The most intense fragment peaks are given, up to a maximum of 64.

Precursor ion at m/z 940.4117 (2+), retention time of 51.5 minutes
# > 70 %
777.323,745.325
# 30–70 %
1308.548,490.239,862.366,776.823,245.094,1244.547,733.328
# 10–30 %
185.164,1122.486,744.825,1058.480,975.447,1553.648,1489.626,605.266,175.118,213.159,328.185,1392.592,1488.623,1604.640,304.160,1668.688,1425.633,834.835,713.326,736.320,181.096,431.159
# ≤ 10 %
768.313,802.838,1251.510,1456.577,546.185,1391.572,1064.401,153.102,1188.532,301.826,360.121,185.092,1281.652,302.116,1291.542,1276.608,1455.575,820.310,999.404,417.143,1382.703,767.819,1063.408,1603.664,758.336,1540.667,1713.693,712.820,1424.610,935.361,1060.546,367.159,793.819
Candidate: IVDPM(ox)GEM(ox)LEQDWER
ID confidence: secure
Runners-up: none
Theoretical neutral mass: 1878.8128 Da; Matched intensity: 54%; Bonds covered: 12 of 14; Organism: Sordaria macrospora; Stretches of unproven order: I1-V2, G6-E7
Peak assignments: 175.118: y1; 185.164: a2; 213.159: b2; 245.094: internal PM(ox); 302.116: internal PM(ox)G; 304.160: y2; 328.185: b3; 360.121: internal DPM(ox); 417.143: internal DPM(ox)G; 431.159: internal PM(ox)GE; 490.239: y3; 605.266: y4; 733.328: y5; 744.825: y12-CH4SO^2; 758.336: b7; 767.819: y12-H2O^2; 768.313: y12-NH3^2; 776.823: y12^2; 862.366: y6; 975.447: y7; 1058.480: y8-CH4SO; 1122.486: y8; 1244.547: y10-CH4SO; 1308.548: y10; 1455.575: y11; 1603.664: y13-CH4SO

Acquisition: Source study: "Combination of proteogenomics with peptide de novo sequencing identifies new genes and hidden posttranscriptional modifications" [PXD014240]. The sample comes from Sordaria macrospora. The digestion used trypsin.